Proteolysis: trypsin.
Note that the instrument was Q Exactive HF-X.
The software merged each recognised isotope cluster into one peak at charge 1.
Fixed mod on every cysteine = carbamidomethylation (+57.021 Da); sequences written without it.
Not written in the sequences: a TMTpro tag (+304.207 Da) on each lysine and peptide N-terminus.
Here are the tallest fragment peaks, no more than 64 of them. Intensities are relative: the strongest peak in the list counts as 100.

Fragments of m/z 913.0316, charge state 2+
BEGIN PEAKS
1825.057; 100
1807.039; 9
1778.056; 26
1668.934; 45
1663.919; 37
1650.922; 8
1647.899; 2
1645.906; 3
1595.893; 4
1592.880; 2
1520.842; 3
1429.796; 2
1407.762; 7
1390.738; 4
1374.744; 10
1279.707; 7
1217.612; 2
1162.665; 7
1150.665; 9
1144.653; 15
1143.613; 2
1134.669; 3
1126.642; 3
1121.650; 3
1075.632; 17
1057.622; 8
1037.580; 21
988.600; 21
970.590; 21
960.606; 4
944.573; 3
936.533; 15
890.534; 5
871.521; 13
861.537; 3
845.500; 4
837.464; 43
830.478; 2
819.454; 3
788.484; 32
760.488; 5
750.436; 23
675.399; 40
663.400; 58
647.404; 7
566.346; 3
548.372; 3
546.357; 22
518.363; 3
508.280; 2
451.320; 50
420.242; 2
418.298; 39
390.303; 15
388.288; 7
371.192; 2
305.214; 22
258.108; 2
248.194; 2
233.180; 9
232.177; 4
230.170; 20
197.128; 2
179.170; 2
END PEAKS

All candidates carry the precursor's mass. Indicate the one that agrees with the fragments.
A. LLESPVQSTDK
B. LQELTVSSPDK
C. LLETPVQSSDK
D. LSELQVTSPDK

Choice B, LQELTVSSPDK. Matches (b and y ions) = 5 for A, 18 for B, 5 for C and 9 for D.

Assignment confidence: firm, 99%
Fragment annotation: 1825.057 parent+; 663.400 y3+; 451.320 y1+; 837.464 y5+; 675.399 b3+; 418.298 b1+; 788.484 b4+; 750.436 y4+; 305.214 cleaved tag; 546.357 b2+; 970.590 b6-H2O+; 988.600 b6+; 1037.580 y7+; 1075.632 b7+; 390.303 a1+; 936.533 y6+; 1144.653 b8-H2O+; 871.521 b5-H2O+; 1374.744 b10+; 1150.665 y8+; 1057.622 b7-H2O+; 1162.665 b8+; 647.404 a3+; 1279.707 y9+; 1407.762 y10+; 760.488 a4+; 1390.738 y10-NH3+; 960.606 a6+; 819.454 y5-H2O+; 1134.669 a8+; 566.346 y2+; 518.363 a2+; 371.192 int QEL; 258.108 int QE